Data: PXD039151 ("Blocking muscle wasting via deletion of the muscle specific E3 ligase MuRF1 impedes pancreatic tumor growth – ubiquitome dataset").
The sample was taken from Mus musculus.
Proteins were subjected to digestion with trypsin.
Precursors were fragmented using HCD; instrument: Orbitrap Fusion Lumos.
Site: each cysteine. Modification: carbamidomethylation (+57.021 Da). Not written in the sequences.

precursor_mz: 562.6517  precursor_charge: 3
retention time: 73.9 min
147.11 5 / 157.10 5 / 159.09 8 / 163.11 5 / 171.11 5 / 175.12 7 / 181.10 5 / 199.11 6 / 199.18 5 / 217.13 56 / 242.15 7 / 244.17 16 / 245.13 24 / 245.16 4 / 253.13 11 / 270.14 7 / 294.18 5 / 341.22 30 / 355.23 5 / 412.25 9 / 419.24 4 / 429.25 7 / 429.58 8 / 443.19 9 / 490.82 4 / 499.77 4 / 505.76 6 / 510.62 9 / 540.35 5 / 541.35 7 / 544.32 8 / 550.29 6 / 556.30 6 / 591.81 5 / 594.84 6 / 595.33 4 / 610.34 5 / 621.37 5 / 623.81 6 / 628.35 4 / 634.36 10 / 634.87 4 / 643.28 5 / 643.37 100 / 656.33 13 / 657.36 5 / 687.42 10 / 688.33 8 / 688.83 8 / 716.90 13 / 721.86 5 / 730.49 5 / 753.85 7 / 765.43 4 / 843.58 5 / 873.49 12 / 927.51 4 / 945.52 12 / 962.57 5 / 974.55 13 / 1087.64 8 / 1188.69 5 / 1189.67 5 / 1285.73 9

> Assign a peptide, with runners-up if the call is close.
{"GVPFPTLTWFKAPPK": "high"}

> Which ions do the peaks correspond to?
y_11++	643.37
internal-PF-CO	217.13
y_3	341.22
internal-PF	245.13
y_2	244.17
y_12++	716.90
y_8	974.55
y_7	873.49
y_11-H2O++	634.36
y_6	687.42
y_4	412.25
y_11	1285.73
y_13+++	510.62
y_9	1087.64
imm(W)	159.09
y_9++	544.32
y_10++	594.84
internal-PT	199.11
internal-PFPTLT	657.36
y_3++	171.11
y_10	1188.69
internal-PT-H2O	181.10
y_5	540.35
b_2	157.10
y_1	147.11
y_13++	765.43